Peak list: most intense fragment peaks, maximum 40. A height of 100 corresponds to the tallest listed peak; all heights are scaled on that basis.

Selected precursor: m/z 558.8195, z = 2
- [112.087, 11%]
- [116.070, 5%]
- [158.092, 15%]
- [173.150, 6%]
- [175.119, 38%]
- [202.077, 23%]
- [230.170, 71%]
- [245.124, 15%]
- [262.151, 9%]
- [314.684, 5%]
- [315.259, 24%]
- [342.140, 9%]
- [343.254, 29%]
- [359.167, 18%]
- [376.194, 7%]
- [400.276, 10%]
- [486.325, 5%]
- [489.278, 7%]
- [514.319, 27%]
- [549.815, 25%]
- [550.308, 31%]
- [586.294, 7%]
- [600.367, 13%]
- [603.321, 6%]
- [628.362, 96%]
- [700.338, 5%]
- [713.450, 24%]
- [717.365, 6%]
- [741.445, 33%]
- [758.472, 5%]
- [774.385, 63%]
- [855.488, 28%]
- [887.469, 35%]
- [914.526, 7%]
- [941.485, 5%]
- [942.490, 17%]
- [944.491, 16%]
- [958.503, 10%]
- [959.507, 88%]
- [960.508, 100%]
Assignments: [(175.12, "y1 +R"), (262.15, "y2 +S"), (376.19, "y3 +N"), (489.28, "y4 +I"), (603.32, "y5 +N"), (717.37, "y6 +N"), (774.39, "y7 +G"), (343.25, "b1 +(tmt)-L"), (400.28, "b2 +G"), (514.32, "b3 +N"), (628.36, "b4 +N"), (741.45, "b5 +I"), (855.49, "b6 +N"), (158.09, "y1-NH3"), (245.12, "y2-NH3"), (359.17, "y3-NH3"), (586.29, "y5-NH3"), (700.34, "y6-NH3"), (315.26, "a1"), (486.33, "a3"), (600.37, "a4"), (713.45, "a5"), (549.82, "p-H2O++"), (550.31, "p-NH3++"), (112.09, "immonium R-NH3"), (230.17, "cleaved tag")]
Candidate: (tmt)-LGNNINSR 99%
PTMs: a TMT 6/10/11-plex tag on the N-terminus
Error: -0.5 ppm
Bond coverage: 7 of 7
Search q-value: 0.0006
Order not fixed by the main ion series: none

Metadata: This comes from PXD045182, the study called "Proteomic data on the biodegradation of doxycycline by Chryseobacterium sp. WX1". Sampled organism(s): Chryseobacterium sp. P567. The sample: strain: WX1; material: cells; time: 24 h; medium: doxycycline degradation medium. Cleavage enzyme: trypsin. Fragmentation was carried out by HCD, with Orbitrap Exploris 480 as the instrument.